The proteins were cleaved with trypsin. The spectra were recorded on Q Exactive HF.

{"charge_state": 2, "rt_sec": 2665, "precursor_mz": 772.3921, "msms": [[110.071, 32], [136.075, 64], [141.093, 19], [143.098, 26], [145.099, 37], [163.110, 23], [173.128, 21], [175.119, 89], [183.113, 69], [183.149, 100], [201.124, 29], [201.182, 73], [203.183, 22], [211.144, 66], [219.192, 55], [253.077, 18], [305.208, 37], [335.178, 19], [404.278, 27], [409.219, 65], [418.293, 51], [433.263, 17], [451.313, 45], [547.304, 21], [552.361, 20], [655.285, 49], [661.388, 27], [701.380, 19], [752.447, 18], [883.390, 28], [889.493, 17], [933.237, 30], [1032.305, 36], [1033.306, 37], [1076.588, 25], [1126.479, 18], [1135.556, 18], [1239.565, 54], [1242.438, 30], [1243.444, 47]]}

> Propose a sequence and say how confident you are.
(+304.21)-LQDLDMDYAR
Reliability: 98%

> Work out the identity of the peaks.
175.12 = y_1 | 409.22 = y_3 | 136.08 = imm. Y | 418.29 = b_1 | 655.29 = y_5 | 883.39 = y_7 | 661.39 = b_3 | 1135.56 = b_7 | 1126.48 = y_9 | 889.49 = b_5

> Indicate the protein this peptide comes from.
Putative ESF1-like (C7M84_014127, A0A423SU97), residues 172 to 181.

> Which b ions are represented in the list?
b1, b3, b5 and b7.

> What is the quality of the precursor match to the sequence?
m/z calculated: 772.3900. Resulting error: +2.7 ppm.